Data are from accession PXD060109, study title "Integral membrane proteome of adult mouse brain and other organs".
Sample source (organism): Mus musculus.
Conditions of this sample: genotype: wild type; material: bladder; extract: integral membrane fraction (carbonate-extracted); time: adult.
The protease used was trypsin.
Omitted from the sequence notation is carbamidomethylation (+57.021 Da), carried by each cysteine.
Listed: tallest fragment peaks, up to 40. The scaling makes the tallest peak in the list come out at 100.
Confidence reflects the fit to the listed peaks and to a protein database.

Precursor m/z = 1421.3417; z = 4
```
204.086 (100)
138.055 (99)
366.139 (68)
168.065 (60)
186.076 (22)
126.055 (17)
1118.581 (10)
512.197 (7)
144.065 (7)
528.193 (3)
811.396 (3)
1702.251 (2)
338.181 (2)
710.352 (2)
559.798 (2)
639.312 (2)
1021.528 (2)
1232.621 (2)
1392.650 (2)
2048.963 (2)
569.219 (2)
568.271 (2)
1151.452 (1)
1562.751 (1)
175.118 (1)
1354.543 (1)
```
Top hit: unidentified
Measured neutral mass: 5681.338 Da